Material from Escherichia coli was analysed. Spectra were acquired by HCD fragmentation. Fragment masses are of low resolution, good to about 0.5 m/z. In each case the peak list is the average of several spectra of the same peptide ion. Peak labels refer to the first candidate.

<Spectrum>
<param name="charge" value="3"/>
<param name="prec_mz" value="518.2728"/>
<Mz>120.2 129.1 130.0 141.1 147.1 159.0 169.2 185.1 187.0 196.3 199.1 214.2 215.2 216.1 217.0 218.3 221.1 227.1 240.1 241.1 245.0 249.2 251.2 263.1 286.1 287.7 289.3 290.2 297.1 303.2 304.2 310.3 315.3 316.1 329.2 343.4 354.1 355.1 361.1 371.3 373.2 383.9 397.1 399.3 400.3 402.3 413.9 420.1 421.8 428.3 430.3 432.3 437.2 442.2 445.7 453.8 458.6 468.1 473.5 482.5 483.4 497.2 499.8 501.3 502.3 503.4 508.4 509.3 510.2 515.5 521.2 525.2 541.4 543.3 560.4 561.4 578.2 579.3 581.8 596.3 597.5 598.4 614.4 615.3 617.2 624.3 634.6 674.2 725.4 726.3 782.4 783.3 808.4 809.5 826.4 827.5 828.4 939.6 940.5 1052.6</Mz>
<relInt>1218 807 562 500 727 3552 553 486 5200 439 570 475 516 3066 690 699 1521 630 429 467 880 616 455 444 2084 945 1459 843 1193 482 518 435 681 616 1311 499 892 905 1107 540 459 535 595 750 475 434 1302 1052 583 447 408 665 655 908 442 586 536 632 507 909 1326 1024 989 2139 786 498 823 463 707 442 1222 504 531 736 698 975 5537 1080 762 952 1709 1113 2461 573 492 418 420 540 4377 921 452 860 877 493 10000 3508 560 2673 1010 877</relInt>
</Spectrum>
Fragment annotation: 147.1 [y1 +K] | 218.3 [y2 +A] | 289.3 [y3 +A] | 420.1 [y4 +M] | 521.2 [y5 +T] | 578.2 [y6 +G] | 725.4 [y7 +F] | 826.4 [y8 +T] | 413.9 [y8(2+)] | 939.6 [y9 +I] | 1052.6 [y10 +I] | 634.6 [y12(2+) +SQ] | 187.0 [b2 +DA] | 286.1 [b3 +V] | 373.2 [b4 +S] | 501.3 [b5 +Q] | 614.4 [b6 +I] | 129.1 [y1-H2O] | 596.3 [b6-H2O] | 159.0 [a2] | 120.2 [imm(F)] | 502.3 [b5 M+1] | 579.3 [y6 M+1] | 615.3 [b6 M+1] | 726.3 [y7 M+1] | 827.5 [y8 M+1] | 940.5 [y9 M+1]
ID: DAVSQIITFGTMAAK
Match probability: 0.99
Competing matches: none
Mods: none | Molecular formula: C68H113N17O22S | Bonds covered: 13 of 14 | Protein match: DNA polymerase III subunit alpha (dnaE, P10443) | Residues: 425-439 | Taxon: Escherichia coli